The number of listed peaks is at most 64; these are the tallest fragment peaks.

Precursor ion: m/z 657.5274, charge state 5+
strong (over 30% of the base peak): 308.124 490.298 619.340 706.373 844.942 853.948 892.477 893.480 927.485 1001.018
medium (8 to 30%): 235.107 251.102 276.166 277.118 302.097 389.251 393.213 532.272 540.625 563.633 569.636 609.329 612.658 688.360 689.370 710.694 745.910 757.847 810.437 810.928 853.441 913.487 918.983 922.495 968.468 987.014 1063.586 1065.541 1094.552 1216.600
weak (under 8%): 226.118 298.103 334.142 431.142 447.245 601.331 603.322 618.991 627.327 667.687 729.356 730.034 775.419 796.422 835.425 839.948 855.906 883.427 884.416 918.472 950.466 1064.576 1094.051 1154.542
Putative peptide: RALSSQHQARIEIESFFEGEDFSETLTR, confident
Mods: none
Mass error: +3.1 ppm
Bond coverage: 15 of 27
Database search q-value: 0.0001
Source protein: Endoplasmic reticulum chaperone BiP (Hspa5, P20029)
Ion assignments:
235.107  int. SF
276.166  y2
277.118  int. FE
302.097  int. GED
334.142  int. FEG
389.251  y3
431.142  int. EGED
490.298  y4
540.625  b14^3
569.636  b15^3
601.331  y5-H2O
619.340  y5
667.687  b17^3
688.360  y6-H2O
689.370  b12^2
706.373  y6
710.694  b18^3
745.910  b13^2
810.437  b14^2
835.425  y7-H2O
844.942  b15-H2O^2
853.441  y7
853.948  b15^2
918.472  b16-H2O^2
927.485  b16^2
950.466  y8-H2O
968.468  y8
1001.018  b17^2
1065.541  b18^2
1094.051  b19^2
1094.552  b19^2 isotope
1154.542  y10

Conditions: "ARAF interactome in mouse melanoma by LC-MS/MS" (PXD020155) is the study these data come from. The sample under study is from Mus musculus. Conditions of this sample: strain: NRAS-mutated mouse melanoma cells; material: cultured melanoma cells; medium: HAM F-12 with 10% fetal bovine serum; extract: anti-ARAF immunoprecipitation, on-bead tryptic digest. The sample was digested using trypsin. Note that the data were acquired on Q Exactive HF-X with HCD fragmentation.